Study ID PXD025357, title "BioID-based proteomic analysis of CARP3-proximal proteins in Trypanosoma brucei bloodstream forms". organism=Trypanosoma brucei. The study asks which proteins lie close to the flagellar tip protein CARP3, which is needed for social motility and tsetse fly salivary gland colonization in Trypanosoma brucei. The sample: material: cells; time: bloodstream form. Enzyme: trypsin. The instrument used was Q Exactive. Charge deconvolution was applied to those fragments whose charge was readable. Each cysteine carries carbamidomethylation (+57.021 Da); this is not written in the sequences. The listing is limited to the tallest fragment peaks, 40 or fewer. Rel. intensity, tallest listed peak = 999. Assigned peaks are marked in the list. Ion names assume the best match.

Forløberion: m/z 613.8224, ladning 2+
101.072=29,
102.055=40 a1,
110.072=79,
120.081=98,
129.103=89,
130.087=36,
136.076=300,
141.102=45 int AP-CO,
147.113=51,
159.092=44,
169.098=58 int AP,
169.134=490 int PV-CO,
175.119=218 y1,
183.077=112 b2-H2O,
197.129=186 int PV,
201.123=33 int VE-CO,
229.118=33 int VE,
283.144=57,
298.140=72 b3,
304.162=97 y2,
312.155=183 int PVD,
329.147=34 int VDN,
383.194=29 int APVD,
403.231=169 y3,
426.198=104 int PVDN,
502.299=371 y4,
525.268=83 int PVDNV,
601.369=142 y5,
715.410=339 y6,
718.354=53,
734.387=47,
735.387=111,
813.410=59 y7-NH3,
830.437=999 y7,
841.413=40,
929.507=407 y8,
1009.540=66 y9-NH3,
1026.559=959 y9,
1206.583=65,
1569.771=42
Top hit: [+42.0106]-SAPVDNVVVER (confidence 99%)
Monoisotopic mass: 1225.6303 Da; Precursor mass error: -0.0 ppm; Share of listed intensity explained: 82%; Bonds covered: 9 of 10; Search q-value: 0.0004; Observed mass: 1225.630 Da